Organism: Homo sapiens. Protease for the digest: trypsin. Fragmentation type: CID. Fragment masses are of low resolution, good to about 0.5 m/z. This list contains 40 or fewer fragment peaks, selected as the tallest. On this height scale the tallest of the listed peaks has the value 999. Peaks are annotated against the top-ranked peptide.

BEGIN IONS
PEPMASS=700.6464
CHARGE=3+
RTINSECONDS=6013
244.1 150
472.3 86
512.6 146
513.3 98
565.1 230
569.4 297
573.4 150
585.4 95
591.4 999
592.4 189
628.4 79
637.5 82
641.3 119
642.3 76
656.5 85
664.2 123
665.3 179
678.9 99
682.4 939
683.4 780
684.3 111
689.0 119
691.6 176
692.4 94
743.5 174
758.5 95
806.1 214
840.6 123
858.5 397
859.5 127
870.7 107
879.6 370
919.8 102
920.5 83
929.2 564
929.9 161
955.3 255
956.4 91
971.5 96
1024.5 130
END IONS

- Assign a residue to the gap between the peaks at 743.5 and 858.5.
  The gap equals 115.0 and corresponds to aspartate (D), which has a residue mass of 115.0.

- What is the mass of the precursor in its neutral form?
  2098.917 Da, obtained as 3 × (m/z − 1.00728).

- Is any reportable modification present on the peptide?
  Yes, it has carbamidomethylation on C1 and propionamide on C9.

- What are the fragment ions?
  y2 +PK (244.1), y4 +EV (472.3), y5 +I (585.4), y7 +GT (743.5), y8 +D (858.5), y9 +I (971.5), y10^2 +C[+71.0371] (573.4), y11^2 +Q (637.5), b5 (641.3), b8 +DAQ (955.3), b13^2 (758.5), b15^2 +IE (879.6), b16^2 +V (929.2), y11-H2O^2 (628.4), b14-H2O^2 (806.1), y8 isotope (859.5), b8 isotope (956.4)

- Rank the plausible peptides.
  C[+57.0215]SYTEDAQC[+71.0371]IDGTIEVPK
Chance of being right: 90%

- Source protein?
  Beta-2-glycoprotein 1 (APOH, P02749), residues 307 to 324.

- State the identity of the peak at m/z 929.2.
  The peak at m/z 929.2 belongs to b16^2, i.e. the first 16 residues (CSYTEDAQCIDGTIEV), charge 2+.